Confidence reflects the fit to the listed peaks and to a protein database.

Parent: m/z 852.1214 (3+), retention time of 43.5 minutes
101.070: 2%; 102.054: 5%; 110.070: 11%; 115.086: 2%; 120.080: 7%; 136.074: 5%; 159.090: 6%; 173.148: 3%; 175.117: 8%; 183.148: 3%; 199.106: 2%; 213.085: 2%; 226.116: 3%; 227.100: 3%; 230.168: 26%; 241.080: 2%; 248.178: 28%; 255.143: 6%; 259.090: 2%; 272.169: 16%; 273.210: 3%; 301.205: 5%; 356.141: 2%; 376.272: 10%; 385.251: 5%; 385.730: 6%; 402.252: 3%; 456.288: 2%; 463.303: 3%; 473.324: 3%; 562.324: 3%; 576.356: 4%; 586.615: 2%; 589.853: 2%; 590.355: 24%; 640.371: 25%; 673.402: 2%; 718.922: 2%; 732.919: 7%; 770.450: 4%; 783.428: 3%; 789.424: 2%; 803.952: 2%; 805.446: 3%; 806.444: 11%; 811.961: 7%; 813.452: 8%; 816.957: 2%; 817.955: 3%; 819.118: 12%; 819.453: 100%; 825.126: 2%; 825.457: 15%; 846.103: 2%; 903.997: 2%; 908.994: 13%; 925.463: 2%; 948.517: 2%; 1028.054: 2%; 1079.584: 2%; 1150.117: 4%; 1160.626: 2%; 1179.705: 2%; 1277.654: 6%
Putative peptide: [TMT6plex]-ATSYGLK[TMT6plex]PTSWPS[Phospho]PSALPR
Estimated confidence: secure, 98%
Mods: a TMT 6/10/11-plex tag on the N-terminus, a TMT 6/10/11-plex tag on K7 and phosphorylation on S13
Formula: C108[13C]8H183N26[15N]2O34P
Precursor error: +1.0 ppm
Species: Danio rerio
Precursor neutral mass: 2553.342 Da
Order taken from the database: S3-K7, P8-S10, W11-S13, P14-S15
Ion assignments: Y immonium 136.07 | W immonium 159.09 | y1+ 175.12 | int(PT) 199.11 | tag ion 230.17 | y2-NH3+ 255.14 | y2+ 272.17 | a1+ 273.21 | b1+ 301.21 | y3+ 385.25 | b2+ 402.25 | y4+ 456.29 | b7++ 590.36 | y6+ 640.37 | b10++ 732.92 | y8-H3PO4+ 806.44 | b11-H2O++ 816.96 | y13-H3PO4++ 817.96 | parent-H3PO4+++ 819.45 | parent-H2O+++ 846.10 | b13-H3PO4++ 908.99 | y17-H3PO4++ 1028.05 | b7+ 1179.71 | y12-H3PO4+ 1277.65

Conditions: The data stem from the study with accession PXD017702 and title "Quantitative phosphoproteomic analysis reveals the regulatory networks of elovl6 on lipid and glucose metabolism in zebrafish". Derived from Danio rerio. Experimental condition: material: liver; extract: IMAC phosphopeptide enrichment; tmt mix: wild type and elovl6 knockout livers. The enzyme used for digestion was trypsin. The mass spectrometer used was Q Exactive Plus, with HCD as the fragmentation method.